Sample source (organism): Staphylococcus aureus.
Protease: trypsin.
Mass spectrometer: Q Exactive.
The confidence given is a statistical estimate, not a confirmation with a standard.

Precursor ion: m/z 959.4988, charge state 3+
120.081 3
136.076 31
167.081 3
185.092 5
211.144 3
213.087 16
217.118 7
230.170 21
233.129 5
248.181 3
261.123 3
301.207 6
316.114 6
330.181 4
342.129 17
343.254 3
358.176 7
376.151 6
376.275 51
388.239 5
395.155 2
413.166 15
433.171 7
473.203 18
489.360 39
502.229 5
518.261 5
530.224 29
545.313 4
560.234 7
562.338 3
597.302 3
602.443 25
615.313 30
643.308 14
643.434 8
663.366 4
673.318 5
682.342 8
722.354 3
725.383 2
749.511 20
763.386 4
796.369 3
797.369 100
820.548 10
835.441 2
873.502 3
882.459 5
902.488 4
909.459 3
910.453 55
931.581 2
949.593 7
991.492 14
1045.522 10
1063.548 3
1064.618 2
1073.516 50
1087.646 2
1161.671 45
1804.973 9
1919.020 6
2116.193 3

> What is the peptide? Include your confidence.
(tmt)-ASMYDIYPPYDGIPDEAFLIK(tmt) - almost certain, 99%

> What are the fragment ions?
797.369 is b5; 910.453 is b6; 376.275 is y1; 1073.516 is b7; 1161.671 is y8; 489.360 is y2; 136.076 is imm. Y; 530.224 is PPYDG internal; 602.443 is y3; 230.170 is tag ion; 749.511 is y4; 473.203 is PPYD internal; 342.129 is PDE internal; 213.087 is PD internal; 413.166 is PDEA internal; 643.308 is PPYDGI internal; 820.548 is y5; 1045.522 is a7; 682.342 is b4; 949.593 is y6; 560.234 is PDEAF internal; 358.176 is YPP internal; 433.171 is PYDG internal; 316.114 is DEA internal; 376.151 is PYD internal; 301.207 is b1; 882.459 is a6; 673.318 is PDEAFL internal; 185.092 is PD-CO internal; 388.239 is b2; 233.129 is YP-CO internal; 902.488 is y14++; 261.123 is YP internal; 120.081 is imm. F; 211.144 is IP internal; 1064.618 is y7; 931.581 is y6-H2O

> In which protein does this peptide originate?
Acetyltransferase (SAMEA70245418_01794, A0A224AVG3), residues 133 to 153 (shared; other genes: 11).

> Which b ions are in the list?
b1, b2, b4, b5, b6 and b7.

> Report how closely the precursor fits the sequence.
Referenced to the computed m/z of 959.4993, the error is -0.5 ppm.

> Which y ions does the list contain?
y1, y2, y3, y4, y5, y6, y7, y8 and y14.